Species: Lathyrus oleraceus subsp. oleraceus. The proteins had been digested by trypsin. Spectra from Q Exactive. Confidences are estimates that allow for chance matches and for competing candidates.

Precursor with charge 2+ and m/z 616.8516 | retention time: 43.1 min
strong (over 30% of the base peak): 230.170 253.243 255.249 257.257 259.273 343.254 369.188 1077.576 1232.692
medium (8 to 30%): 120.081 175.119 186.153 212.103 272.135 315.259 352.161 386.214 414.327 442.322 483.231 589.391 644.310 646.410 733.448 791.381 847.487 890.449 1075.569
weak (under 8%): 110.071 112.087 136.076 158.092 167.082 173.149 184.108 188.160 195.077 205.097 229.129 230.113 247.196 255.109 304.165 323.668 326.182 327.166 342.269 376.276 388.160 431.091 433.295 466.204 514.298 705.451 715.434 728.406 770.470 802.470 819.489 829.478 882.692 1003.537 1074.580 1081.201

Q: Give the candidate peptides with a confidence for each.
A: [+229.1629]-LVFGSNPNR
Confidence: confident
Other contenders: -

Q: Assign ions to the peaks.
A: tag ion (230.170) | parent (1232.692) | b1 (343.254) | y3-NH3 (369.188) | b2 (442.322) | y1 (175.119) | a1 (315.259) | y8 (890.449) | b6 (847.487) | b5 (733.448) | b4 (646.410) | y3 (386.214) | y7 (791.381) | b3 (589.391) | y2-NH3 (272.135) | a2 (414.327) | y4-NH3 (483.231) | imm F (120.081) | y6 (644.310) | y1-NH3 (158.092) | a5 (705.451) | imm R-NH3 (112.087) | b5-H2O (715.434) | b6-H2O (829.478) | a6 (819.489) | internal VFG (304.165)